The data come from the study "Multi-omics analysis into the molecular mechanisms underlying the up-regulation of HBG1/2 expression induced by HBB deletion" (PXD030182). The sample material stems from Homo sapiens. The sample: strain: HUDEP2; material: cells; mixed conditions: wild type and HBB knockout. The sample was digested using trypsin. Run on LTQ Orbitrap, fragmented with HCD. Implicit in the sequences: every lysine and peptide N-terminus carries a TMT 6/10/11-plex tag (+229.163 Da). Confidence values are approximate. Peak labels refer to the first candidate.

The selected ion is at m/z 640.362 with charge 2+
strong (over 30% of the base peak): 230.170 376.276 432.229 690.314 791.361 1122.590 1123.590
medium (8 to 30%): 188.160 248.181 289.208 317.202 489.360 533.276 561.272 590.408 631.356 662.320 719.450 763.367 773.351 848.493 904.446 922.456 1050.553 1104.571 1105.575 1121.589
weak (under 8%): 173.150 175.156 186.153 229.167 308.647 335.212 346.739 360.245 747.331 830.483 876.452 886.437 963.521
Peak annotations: 376.276 is y1 +K, 489.360 is y2 +L, 590.408 is y3 +T, 719.450 is y4 +E, 848.493 is y5 +E, 963.521 is y6 +D, 317.202 is b1 +S, 432.229 is b2 +D, 561.272 is b3 +E, 690.314 is b4 +E, 791.361 is b5 +T, 904.446 is b6 +L, 830.483 is y5-18, 773.351 is b5-18, 886.437 is b6-18, 289.208 is a1, 533.276 is a3, 662.320 is a4, 763.367 is a5, 876.452 is a6, 631.356 is precursor-18^2+, 230.170 is intact tag
Putative peptide: SDEETLK (near certain, 99%)
Modified residues: only the fixed ones | Chemical formula: C49[13C]8H96N10[15N]2O20 | Theoretical neutral mass: 1278.7073 Da | Explained intensity: 68% | Cleavages seen: 6 of 6 | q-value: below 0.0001 | Precursor neutral mass: 1278.709 Da | Residues whose order the peaks leave open: none